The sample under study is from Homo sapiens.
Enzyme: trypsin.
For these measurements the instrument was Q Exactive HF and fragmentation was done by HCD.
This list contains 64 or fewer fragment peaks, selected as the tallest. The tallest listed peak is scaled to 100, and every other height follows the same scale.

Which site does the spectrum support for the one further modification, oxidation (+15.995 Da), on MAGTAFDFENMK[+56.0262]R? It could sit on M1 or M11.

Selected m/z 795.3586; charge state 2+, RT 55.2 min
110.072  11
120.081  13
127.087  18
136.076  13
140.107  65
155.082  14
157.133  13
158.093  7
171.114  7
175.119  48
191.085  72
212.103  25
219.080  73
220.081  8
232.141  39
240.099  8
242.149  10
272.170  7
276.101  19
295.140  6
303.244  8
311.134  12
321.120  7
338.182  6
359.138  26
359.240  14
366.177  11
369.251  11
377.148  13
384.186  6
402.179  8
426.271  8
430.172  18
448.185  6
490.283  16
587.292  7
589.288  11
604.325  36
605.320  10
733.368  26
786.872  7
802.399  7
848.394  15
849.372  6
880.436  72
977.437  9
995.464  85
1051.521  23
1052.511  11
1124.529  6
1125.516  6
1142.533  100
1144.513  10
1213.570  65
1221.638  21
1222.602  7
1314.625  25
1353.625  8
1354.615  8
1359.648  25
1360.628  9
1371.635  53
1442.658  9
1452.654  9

The peptide is M[+15.9949]AGTAFDFENMK[+56.0262]R; the site is M1. Compatible with b2 at 219.080, y7 at 995.464 and y8 at 1142.533: M1. Not compatible: M11.

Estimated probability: 0.90
Peak annotations:
120.081 → imm. F
155.082 → b2-CH4SO
158.093 → y1-NH3
175.119 → y1
191.085 → a2
212.103 → b3-CH4SO
219.080 → b2
220.081 → b2 isotope
276.101 → b3
359.138 → b4-H2O
359.240 → y2
377.148 → b4
384.186 → b5-CH4SO
430.172 → b5-H2O
448.185 → b5
490.283 → y3
604.325 → y4
733.368 → y5
880.436 → y6
995.464 → y7
1124.529 → y8-H2O
1125.516 → y8-NH3
1142.533 → y8
1213.570 → y9
1314.625 → y10
1353.625 → y11-H2O
1354.615 → y11-NH3
1371.635 → y11